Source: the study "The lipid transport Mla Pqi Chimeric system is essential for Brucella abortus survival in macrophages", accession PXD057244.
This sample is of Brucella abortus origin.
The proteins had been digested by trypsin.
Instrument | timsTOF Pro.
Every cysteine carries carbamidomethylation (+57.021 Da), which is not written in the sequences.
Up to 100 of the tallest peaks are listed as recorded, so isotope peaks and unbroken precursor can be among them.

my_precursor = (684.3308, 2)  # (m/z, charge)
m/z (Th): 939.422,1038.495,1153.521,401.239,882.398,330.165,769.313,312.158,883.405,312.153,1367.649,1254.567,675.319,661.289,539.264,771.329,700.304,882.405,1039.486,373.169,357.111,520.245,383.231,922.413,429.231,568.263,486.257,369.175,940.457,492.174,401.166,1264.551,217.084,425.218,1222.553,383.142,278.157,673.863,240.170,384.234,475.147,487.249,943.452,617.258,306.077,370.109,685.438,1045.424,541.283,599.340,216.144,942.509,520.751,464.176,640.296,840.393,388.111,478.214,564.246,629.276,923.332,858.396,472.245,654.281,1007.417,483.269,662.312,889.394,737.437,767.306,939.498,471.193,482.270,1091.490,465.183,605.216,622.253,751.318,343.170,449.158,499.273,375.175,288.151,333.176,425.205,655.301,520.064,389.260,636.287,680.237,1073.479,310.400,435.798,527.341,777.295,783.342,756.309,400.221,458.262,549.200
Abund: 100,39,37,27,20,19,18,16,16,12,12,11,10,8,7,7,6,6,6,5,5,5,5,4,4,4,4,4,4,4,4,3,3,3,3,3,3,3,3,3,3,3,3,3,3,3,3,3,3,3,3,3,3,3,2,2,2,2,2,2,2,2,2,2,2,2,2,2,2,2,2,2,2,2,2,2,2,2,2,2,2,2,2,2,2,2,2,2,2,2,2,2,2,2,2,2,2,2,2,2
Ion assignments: 217.08: internal TD | 278.16: y2 | 312.15: b3-H2O | 330.17: b3 | 373.17: internal TDVG | 401.17: internal GIDD | 401.24: a4 | 425.22: y3 | 429.23: b4 | 458.26: a5 | 486.26: b5 | 492.17: internal DDNF | 539.26: y4 | 568.26: y10-H2O++ | 599.34: b6 | 636.29: y5-H2O | 654.28: y5 | 675.32: precursor-H2O++ | 751.32: y6-H2O | 769.31: y6 | 882.41: y7 | 922.41: y8-NH3 | 939.42: y8 | 943.45: b9 | 1038.50: y9 | 1073.48: b10-NH3 | 1153.52: y10 | 1254.57: y11 | 1367.65: precursor
Candidates, best first:
  LTDVGIDDNFMK: 99%
PTMs: none; Monoisotopic mass: 1366.6439 Da; Bond coverage: 10 of 11; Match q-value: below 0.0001; Protein: DUF1269 domain-containing protein (BruAb2_0845, Q577E7); Observed mass: 1366.647 Da; Order not fixed by the main ion series: M11-K12